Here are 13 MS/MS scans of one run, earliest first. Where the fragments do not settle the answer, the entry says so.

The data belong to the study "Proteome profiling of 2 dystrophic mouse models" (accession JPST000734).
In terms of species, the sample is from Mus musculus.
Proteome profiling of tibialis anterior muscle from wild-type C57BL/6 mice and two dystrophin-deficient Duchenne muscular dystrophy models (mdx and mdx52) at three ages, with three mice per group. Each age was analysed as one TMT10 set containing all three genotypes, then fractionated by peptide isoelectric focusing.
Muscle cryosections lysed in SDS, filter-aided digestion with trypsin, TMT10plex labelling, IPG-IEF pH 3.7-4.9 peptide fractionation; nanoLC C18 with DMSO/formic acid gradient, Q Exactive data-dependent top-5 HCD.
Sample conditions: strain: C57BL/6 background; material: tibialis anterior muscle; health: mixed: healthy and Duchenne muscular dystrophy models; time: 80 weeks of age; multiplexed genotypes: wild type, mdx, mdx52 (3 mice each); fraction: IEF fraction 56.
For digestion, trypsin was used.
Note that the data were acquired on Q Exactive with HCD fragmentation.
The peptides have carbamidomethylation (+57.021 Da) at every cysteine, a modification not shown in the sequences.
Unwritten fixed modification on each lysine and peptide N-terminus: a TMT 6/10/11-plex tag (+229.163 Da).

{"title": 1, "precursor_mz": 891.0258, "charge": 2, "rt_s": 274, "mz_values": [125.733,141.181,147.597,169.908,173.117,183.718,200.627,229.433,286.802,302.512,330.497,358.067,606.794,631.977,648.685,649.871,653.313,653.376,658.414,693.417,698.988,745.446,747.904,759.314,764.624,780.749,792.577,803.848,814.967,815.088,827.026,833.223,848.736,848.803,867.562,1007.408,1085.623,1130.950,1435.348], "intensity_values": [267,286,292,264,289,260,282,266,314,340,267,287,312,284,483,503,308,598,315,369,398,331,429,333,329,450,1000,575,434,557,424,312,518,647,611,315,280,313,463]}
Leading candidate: not identified

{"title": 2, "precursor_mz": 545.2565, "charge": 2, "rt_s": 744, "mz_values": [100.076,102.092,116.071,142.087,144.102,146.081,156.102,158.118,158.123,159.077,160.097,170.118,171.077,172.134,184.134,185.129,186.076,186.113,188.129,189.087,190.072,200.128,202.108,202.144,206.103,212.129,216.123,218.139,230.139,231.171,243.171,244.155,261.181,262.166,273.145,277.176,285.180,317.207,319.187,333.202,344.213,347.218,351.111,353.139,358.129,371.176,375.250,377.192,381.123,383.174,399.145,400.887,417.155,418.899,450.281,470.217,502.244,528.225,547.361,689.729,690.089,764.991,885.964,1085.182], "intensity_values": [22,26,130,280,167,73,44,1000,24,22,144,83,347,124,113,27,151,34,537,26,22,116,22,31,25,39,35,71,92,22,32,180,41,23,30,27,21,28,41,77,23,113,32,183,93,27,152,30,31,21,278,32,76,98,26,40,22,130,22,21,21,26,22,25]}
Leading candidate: unidentified

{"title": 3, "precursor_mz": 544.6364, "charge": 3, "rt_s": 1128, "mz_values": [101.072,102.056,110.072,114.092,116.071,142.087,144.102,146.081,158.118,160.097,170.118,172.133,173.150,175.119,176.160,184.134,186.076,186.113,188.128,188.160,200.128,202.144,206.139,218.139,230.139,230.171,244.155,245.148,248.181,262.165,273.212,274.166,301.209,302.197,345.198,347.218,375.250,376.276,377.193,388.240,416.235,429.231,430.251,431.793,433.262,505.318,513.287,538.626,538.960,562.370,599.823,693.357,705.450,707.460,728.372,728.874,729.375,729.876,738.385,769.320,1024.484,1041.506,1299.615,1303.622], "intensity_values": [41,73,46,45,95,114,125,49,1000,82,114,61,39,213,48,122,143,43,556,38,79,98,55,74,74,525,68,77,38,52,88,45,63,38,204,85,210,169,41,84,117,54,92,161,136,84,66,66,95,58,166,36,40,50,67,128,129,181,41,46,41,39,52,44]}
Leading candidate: unknown

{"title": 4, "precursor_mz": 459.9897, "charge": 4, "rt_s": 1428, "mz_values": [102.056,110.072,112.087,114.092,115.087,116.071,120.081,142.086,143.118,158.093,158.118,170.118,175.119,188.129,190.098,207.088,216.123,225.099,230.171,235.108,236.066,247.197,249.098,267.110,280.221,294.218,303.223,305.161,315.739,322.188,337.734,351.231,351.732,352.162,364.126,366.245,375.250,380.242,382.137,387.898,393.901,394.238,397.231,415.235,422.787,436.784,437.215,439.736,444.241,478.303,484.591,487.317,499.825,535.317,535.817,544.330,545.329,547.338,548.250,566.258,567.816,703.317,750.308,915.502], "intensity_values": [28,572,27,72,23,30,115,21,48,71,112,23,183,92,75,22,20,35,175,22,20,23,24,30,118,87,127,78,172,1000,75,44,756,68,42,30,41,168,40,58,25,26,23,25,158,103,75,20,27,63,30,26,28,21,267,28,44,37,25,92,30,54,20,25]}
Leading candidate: unidentified

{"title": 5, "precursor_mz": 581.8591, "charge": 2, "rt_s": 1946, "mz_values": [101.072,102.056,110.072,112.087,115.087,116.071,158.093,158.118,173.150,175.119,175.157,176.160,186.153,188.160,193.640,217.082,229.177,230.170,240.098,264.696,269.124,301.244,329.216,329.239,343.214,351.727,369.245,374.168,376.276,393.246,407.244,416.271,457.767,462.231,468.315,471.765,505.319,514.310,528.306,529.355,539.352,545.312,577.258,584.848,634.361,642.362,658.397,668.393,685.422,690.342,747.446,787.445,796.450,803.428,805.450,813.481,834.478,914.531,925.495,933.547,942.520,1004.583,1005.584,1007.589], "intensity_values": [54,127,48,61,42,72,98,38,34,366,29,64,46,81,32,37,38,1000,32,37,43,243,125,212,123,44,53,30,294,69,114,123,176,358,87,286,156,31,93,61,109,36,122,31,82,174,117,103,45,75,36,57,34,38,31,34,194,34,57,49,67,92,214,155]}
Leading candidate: VSLRRM[Oxidation]R
Estimated confidence: 0.30
Peak annotations:
112.087: immonium R-NH3
158.093: y1-NH3
175.119: y1
230.170: intact tag
301.244: a1
329.239: b1
416.271: b2
529.355: b3
634.361: y4
747.446: y5
834.478: y6
Likely interfering peptide: RVAEQELLDASER [z=3] - y4 462.231, y5 577.258, b4 685.422, y6 690.342, y7 803.428, b5 813.481, b6 942.520

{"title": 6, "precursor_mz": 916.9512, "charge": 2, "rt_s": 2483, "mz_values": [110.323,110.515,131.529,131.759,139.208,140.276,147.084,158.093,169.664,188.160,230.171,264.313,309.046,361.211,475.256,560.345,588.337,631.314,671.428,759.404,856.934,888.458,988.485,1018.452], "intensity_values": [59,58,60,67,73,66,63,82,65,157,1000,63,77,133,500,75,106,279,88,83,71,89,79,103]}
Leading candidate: MNINGQWEGEVNGR
Estimated confidence: 0.90
Peak annotations:
158.093: y1-NH3
230.171: intact tag
361.211: b1
475.256: b2
560.345: a3
588.337: b3
631.314: y6
759.404: b5

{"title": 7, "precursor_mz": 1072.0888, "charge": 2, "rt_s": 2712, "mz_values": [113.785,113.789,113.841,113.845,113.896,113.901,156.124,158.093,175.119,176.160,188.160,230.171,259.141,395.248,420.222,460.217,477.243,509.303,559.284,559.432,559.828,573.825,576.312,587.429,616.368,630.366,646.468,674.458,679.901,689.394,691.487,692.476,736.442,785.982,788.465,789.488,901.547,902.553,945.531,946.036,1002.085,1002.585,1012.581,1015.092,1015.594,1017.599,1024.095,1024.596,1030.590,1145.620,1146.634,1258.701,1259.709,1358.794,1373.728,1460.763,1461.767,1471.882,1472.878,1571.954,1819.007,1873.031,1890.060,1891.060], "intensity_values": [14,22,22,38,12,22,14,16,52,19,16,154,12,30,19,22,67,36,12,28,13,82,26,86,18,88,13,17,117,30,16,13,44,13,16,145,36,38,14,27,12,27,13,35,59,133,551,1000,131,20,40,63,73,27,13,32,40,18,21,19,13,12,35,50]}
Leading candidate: M[Oxidation]VSLLPPQSDVTLPGSTR
Estimated confidence: 0.45
Peak annotations:
158.093: y1-NH3
175.119: y1
230.171: intact tag
259.141: y2-NH3
420.222: y4
630.366: y6
789.488: b5

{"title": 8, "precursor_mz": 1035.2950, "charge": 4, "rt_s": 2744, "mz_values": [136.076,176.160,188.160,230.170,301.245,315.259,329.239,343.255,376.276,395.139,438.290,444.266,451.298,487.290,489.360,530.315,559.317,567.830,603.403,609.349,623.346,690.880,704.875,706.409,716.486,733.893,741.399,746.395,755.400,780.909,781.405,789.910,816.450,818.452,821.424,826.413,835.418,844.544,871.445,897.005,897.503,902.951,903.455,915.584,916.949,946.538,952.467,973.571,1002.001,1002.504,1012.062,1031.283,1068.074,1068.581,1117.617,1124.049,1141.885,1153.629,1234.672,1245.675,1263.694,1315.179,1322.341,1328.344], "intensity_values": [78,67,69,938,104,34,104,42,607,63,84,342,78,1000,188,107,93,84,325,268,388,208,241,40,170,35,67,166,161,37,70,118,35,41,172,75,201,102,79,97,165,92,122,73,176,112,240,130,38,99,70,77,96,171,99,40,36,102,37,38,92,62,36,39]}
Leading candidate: not identified

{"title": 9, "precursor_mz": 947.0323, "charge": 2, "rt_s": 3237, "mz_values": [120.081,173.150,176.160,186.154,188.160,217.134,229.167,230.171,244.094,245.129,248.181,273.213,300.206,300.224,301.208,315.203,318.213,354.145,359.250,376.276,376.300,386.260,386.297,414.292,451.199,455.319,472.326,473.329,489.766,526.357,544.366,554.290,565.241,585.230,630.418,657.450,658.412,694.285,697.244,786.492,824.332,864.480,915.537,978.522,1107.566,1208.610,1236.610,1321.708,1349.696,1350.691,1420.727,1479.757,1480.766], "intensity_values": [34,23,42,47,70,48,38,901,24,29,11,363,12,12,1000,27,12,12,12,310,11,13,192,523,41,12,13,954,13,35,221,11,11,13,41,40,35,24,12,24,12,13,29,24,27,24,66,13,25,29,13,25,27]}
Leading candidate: DLASHPEQELAPK
Estimated confidence: 0.30
Runners-up: DLASHPQEELAPK (0.25)
Two adjacent residues could be the other way round.
Peak annotations (top candidate):
230.171: intact tag
359.250: y1-NH3
376.276: y1
455.319: y2-H2O
473.329: y2
526.357: y3-H2O
544.366: y3
554.290: b8++
657.450: y4
786.492: y5
1107.566: b8
1208.610: a9
1236.610: b9
1349.696: b10
1350.691: b10 isotope
1420.727: b11

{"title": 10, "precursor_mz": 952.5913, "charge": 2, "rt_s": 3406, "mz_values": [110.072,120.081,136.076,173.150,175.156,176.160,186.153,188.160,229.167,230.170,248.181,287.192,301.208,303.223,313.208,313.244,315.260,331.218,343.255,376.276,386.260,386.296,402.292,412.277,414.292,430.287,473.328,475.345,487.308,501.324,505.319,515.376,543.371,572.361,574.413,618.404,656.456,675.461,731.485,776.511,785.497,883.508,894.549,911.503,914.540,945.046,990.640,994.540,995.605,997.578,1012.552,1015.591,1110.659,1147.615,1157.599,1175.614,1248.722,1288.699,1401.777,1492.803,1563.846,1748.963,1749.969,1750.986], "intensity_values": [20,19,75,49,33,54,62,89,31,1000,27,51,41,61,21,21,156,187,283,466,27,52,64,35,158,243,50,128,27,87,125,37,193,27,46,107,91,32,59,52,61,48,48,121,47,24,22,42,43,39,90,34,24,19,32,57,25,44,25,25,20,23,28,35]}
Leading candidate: TVIIEETITTVVK
Estimated confidence: 0.99
Peak annotations:
230.170: intact tag
303.223: a1
331.218: b1
376.276: y1
402.292: a2
412.277: b2-H2O
430.287: b2
475.345: y2
487.308: y7-NH3++
515.376: a3
543.371: b3
574.413: y3
656.456: b4
675.461: y4
776.511: y5
785.497: b5
914.540: b6
990.640: y7
997.578: b7-H2O
1015.591: b7
1110.659: b8-H2O
1248.722: y9

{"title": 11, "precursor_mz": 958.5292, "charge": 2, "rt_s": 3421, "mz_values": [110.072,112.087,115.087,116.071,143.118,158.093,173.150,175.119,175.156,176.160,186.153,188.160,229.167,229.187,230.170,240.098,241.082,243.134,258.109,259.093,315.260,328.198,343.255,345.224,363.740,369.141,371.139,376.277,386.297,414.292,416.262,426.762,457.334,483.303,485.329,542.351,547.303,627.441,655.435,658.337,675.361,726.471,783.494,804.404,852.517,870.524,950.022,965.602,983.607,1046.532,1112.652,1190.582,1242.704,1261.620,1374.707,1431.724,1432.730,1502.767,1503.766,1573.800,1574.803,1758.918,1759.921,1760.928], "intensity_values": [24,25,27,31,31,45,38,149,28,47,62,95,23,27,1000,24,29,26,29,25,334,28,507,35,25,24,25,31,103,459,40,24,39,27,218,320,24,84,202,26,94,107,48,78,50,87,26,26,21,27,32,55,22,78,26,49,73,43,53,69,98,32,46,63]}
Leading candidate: LAAGLAGSLEEQMAGLR
Estimated confidence: 0.99
Peak annotations:
112.087: immonium R-NH3
158.093: y1-NH3
175.119: y1
230.170: intact tag
240.098: internal EQ-H2O
241.082: internal EE-H2O
243.134: internal LE
258.109: internal EQ
259.093: internal EE
315.260: a1
328.198: y3-NH3
343.255: b1
345.224: y3
386.297: a2
414.292: b2
416.262: y4
457.334: a3
485.329: b3
542.351: b4
547.303: y5
627.441: a5
655.435: b5
658.337: y6-NH3
675.361: y6
726.471: b6
783.494: b7
804.404: y7
852.517: b8-H2O
870.524: b8
950.022: precursor-NH3++
965.602: b9-H2O
983.607: b9
1046.532: y9
1112.652: b10
1190.582: y11
1261.620: y12
1374.707: y13
1431.724: y14
1432.730: y14 isotope
1502.767: y15
1503.766: y15 isotope
1573.800: y16
1574.803: y16 isotope

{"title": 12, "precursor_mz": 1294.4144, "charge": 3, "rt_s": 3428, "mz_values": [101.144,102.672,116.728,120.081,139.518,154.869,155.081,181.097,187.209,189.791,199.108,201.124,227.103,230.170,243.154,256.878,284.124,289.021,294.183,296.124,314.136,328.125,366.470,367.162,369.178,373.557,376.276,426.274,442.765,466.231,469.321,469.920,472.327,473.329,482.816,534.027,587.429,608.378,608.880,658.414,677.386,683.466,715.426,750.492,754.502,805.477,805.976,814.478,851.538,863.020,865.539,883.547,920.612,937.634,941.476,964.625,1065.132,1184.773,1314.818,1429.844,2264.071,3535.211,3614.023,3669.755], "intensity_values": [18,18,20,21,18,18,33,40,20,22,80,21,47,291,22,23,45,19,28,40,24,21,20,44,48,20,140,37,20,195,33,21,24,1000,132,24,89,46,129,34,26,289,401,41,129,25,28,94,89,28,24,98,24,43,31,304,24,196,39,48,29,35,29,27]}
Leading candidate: KYTLPPGVDPTLVSSSLSPEGTLTVEAPLPK
Estimated confidence: 0.90
Peak annotations:
155.081: internal PG
181.097: internal PT-H2O
199.108: internal PT
201.124: internal SL
227.103: internal PE
230.170: intact tag
284.124: internal PEG
296.124: internal DPT-H2O
314.136: internal DPT
369.178: internal PGVD
376.276: y1
426.274: b3++
466.231: internal PPGVD
473.329: y2
482.816: b4++
587.429: b1
608.378: b7++
683.466: y4
715.426: b9++
750.492: b2
754.502: y5
805.477: b11-H2O++
805.976: b11-H2O++ isotope
814.478: b11++
851.538: b3
865.539: y6-H2O
883.547: y6
964.625: b4
1314.818: b8
1429.844: b9

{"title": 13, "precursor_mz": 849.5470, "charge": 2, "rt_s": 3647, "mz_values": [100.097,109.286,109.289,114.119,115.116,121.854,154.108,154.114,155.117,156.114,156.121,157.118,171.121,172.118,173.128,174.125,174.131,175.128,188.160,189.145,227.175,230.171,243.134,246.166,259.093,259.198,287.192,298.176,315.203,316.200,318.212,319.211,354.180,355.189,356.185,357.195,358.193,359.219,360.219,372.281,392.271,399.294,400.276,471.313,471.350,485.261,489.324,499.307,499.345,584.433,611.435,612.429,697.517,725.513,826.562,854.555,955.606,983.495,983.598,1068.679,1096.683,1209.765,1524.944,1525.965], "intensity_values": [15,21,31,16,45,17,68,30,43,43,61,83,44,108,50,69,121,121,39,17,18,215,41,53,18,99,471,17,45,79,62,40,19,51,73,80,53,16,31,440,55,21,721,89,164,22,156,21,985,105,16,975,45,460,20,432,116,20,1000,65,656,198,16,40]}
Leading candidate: none found